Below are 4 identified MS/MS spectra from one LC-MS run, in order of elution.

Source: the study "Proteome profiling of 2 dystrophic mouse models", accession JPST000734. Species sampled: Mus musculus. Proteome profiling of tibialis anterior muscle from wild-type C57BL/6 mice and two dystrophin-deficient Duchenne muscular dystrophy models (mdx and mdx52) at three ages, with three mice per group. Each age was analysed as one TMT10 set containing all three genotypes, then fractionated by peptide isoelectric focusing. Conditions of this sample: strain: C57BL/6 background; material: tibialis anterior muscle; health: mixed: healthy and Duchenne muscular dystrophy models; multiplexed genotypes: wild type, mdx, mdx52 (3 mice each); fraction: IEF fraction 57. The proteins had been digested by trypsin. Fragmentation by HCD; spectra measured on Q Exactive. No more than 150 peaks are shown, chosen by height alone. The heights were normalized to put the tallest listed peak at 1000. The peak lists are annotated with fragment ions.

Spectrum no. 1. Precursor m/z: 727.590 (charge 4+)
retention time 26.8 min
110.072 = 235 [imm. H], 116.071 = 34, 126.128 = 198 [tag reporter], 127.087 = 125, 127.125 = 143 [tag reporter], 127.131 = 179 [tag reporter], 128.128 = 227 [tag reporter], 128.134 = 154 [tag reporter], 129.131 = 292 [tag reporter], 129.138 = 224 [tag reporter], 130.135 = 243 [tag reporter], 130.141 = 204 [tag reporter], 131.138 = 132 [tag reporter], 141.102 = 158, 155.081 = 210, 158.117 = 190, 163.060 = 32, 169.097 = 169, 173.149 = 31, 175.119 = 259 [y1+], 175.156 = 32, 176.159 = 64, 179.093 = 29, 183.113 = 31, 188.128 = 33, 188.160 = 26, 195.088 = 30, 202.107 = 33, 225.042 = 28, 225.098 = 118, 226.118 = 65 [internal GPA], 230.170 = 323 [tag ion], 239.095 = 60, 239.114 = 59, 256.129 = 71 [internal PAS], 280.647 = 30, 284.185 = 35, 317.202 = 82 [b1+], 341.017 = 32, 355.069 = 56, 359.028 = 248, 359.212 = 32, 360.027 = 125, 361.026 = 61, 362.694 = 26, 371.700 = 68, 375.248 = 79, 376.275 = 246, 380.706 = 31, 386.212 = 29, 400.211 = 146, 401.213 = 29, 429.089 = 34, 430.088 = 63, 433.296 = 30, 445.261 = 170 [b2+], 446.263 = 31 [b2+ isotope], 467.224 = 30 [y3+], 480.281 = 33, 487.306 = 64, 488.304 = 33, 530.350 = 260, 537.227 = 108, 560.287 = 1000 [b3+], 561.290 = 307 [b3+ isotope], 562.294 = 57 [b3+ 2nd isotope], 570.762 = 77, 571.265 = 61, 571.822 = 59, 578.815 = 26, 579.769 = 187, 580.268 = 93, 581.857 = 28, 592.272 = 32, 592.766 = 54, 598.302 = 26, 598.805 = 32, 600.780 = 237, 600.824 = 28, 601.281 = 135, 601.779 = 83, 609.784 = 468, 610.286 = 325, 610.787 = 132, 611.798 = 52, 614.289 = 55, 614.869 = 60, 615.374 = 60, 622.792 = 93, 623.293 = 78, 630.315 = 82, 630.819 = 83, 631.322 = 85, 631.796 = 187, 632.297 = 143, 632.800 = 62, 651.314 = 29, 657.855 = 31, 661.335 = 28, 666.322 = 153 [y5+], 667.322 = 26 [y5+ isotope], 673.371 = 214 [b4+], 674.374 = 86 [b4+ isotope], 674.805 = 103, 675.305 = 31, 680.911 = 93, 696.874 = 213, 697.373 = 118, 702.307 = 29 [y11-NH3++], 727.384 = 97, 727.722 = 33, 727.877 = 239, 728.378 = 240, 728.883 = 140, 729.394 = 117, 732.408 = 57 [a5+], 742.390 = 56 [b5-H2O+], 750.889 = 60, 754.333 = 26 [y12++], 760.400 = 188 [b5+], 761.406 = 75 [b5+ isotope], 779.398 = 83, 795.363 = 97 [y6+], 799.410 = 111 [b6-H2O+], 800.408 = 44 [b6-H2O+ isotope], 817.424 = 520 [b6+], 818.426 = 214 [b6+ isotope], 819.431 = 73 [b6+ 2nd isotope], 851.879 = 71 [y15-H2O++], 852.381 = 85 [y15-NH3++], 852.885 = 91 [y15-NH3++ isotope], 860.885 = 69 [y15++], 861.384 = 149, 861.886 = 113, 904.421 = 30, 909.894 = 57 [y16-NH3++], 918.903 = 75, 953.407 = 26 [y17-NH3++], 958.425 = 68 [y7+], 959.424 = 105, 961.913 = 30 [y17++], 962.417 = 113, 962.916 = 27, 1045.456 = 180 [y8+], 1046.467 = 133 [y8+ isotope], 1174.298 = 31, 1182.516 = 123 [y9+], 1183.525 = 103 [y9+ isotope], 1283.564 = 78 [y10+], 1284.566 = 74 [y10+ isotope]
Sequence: (tmt)-SQDLSGPASN(deam)GGVSHTHSYEAQYER
Estimated probability: 90%

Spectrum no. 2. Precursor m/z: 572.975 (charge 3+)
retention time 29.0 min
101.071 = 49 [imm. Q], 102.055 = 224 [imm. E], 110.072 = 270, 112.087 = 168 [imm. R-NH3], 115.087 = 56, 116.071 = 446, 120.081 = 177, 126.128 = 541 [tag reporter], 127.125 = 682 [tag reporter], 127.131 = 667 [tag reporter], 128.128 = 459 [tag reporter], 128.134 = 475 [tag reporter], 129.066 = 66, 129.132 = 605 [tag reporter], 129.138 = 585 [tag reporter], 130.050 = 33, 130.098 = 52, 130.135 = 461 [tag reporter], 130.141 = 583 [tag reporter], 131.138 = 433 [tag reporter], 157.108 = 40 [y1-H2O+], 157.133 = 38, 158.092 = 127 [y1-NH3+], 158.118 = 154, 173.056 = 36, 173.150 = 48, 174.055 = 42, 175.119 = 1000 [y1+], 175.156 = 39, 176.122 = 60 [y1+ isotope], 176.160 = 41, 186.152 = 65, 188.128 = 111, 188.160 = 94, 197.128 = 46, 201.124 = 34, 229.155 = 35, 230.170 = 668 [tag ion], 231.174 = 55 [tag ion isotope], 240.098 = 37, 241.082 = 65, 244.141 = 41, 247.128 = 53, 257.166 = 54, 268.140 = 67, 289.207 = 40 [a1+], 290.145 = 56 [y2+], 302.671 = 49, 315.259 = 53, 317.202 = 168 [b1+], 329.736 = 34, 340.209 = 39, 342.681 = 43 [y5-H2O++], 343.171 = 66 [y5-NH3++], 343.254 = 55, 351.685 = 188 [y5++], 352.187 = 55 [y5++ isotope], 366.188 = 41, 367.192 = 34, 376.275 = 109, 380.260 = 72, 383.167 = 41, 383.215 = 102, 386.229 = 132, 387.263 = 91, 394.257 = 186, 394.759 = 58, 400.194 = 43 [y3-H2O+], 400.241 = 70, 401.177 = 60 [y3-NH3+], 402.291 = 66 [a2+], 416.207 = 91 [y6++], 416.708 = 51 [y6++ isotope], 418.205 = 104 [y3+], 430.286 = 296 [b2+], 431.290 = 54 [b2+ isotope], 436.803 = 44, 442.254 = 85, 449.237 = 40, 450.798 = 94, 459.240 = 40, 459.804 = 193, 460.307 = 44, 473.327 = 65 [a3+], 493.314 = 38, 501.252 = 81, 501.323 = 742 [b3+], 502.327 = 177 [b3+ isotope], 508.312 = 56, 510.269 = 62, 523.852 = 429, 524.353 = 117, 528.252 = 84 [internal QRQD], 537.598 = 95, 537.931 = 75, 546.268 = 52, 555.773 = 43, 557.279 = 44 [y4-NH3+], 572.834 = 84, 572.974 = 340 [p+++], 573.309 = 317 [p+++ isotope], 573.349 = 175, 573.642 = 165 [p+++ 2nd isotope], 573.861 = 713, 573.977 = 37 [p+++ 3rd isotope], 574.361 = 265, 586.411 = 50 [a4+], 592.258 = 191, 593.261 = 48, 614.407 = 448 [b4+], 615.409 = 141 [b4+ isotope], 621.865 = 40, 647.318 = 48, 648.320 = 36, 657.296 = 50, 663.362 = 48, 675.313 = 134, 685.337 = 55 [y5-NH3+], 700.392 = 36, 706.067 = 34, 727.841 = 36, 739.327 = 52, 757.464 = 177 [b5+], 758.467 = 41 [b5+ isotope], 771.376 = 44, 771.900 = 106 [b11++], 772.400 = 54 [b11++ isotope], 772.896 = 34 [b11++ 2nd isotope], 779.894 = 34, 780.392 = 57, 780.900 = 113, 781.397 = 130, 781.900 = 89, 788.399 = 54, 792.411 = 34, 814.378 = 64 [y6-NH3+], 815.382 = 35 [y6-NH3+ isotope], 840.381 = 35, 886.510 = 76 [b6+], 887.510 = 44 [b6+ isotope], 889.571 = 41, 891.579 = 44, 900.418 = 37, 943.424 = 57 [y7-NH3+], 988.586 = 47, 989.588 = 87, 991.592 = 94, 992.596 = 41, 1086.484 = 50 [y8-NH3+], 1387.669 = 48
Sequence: (tmt)-SLALE(me)EEQRQDR
Estimated probability: 90%

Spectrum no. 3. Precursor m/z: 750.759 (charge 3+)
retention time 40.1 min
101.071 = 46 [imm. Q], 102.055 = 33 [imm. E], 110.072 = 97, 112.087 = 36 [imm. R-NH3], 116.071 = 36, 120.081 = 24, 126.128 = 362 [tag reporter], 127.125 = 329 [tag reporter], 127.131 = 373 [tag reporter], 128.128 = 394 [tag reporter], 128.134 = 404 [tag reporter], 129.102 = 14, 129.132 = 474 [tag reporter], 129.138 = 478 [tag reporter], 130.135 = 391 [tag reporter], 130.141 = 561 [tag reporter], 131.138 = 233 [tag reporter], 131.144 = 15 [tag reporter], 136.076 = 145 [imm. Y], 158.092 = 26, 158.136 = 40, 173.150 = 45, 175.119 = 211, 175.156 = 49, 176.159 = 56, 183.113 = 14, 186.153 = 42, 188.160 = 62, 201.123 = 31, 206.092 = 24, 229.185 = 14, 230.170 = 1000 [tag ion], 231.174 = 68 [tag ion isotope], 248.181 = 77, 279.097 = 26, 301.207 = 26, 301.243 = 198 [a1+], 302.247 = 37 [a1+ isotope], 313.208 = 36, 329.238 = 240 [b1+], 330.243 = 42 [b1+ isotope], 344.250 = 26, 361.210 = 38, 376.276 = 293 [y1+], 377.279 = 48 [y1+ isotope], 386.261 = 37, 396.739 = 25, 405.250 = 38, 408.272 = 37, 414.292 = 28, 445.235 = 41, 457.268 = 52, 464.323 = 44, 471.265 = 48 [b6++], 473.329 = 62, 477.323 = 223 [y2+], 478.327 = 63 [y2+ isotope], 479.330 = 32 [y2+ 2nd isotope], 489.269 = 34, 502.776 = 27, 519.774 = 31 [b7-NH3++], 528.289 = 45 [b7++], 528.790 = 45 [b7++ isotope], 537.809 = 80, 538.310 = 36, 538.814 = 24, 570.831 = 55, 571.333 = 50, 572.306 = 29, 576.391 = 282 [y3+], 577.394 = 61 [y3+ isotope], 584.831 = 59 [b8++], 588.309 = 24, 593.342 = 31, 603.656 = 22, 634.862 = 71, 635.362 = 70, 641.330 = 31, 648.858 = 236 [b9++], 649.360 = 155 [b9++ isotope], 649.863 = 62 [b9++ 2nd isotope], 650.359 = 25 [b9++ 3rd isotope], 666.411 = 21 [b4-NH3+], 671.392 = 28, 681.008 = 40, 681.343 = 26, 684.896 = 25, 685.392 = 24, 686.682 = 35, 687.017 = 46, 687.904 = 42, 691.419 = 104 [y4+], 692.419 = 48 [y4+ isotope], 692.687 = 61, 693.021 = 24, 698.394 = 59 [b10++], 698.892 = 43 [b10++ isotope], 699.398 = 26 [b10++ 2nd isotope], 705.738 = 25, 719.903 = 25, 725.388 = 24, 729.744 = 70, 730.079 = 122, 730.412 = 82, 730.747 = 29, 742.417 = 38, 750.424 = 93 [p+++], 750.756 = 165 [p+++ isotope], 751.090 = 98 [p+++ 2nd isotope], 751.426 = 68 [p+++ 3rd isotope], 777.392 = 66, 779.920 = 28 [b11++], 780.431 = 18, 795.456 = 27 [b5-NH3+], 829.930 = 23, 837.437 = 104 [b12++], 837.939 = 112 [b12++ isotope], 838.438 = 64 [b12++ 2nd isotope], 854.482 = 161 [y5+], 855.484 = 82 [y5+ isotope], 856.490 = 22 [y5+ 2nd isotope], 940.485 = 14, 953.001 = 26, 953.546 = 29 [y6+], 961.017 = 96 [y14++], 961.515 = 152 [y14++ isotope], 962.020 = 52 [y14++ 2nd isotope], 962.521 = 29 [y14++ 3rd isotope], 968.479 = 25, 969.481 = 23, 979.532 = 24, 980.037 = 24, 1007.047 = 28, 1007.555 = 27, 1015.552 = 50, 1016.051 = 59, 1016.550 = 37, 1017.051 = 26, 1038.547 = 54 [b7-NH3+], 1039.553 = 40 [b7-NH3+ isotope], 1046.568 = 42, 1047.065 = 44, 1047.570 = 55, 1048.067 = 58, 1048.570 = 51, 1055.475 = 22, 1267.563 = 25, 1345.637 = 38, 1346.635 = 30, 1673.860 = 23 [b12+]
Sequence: (tmt)-VPTREENLQVYN(deam)VTK(tmt) picked at isotope +1
Estimated probability: 90%

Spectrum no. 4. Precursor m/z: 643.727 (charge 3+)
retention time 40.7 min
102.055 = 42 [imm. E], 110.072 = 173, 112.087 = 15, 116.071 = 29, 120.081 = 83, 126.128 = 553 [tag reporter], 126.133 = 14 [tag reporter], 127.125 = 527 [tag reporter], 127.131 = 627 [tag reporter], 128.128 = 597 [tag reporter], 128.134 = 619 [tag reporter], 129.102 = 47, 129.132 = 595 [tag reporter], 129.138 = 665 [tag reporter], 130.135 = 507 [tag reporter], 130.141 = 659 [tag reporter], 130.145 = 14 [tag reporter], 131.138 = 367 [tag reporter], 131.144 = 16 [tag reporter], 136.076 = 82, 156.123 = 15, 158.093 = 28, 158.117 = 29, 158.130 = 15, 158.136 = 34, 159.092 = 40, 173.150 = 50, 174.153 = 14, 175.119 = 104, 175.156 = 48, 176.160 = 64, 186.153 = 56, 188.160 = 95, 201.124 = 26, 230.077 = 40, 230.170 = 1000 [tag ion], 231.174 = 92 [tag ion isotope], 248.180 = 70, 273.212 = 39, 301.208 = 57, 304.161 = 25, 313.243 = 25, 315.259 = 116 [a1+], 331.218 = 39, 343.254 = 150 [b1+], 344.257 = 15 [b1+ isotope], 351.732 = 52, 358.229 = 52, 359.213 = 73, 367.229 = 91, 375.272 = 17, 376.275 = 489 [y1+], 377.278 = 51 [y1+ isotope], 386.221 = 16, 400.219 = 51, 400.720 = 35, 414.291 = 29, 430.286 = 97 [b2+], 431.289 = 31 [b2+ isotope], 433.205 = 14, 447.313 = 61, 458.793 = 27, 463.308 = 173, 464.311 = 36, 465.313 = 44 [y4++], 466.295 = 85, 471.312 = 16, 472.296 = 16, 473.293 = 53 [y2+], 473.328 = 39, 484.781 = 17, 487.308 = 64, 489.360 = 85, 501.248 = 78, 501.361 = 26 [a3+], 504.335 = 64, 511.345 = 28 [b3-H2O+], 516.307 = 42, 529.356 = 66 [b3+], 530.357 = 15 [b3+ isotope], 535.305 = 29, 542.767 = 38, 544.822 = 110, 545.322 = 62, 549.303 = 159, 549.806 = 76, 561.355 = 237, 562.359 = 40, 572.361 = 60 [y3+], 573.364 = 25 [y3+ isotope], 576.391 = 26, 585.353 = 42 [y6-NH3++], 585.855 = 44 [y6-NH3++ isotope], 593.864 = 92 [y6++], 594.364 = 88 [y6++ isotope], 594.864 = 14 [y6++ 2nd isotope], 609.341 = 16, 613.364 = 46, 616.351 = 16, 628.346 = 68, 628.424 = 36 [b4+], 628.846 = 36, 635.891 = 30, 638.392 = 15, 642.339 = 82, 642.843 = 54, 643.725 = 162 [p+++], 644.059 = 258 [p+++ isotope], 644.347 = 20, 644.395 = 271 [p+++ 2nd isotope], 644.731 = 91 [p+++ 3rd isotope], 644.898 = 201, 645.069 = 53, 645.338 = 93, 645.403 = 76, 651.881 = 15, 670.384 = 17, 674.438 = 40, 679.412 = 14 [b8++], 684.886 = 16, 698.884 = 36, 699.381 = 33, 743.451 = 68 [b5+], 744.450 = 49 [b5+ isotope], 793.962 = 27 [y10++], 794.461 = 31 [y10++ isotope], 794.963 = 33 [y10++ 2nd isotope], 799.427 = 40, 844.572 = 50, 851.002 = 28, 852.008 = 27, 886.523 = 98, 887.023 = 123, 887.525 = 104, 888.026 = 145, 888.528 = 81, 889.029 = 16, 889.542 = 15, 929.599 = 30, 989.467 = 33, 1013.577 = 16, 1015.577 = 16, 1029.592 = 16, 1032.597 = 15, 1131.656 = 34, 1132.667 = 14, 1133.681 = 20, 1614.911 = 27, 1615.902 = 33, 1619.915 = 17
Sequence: (tmt)-LSVVDQEK(tmt)VD(-h2o)K(tmt)
Estimated probability: 90%